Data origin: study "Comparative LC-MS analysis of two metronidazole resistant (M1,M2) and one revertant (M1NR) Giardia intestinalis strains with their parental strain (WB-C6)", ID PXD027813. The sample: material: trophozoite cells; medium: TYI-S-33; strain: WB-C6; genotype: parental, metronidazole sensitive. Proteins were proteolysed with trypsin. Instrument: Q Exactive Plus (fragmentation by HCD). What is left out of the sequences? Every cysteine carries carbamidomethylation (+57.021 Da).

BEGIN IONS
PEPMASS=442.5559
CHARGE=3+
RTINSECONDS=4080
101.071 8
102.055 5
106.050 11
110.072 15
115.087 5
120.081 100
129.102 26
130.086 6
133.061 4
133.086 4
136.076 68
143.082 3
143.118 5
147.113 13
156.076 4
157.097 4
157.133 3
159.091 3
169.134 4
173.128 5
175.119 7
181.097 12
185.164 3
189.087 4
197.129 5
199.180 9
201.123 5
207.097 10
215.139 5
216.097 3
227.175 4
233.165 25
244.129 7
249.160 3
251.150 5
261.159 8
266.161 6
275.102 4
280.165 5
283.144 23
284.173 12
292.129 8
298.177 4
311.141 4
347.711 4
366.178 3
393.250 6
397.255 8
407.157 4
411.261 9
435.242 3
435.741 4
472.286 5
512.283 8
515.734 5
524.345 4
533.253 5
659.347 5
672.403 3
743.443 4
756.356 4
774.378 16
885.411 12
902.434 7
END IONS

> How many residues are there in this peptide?
It contains 10 residues.

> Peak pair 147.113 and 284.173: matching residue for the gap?
A gap of 137.060 fits histidine (H), residue mass 137.059.

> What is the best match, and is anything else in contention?
LFYQDFDLHK (confident, 99%)

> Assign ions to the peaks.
{"147.11": "y1", "284.17": "y2", "397.26": "y3", "512.28": "y4", "659.35": "y5", "774.38": "y6", "902.43": "y7", "533.25": "y8 2+", "261.16": "b2", "129.10": "y1-H2O", "130.09": "y1-NH3", "266.16": "y2-H2O", "885.41": "y7-NH3", "233.17": "a2", "251.15": "int(LH)", "283.14": "int(FY-CO)", "292.13": "int(YQ)", "311.14": "int(FY)", "366.18": "int(DLH)", "407.16": "int(YQD)", "101.07": "Imm-Q", "110.07": "Imm-H", "120.08": "Imm-F", "136.08": "Imm-Y"}

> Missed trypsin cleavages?
It has none.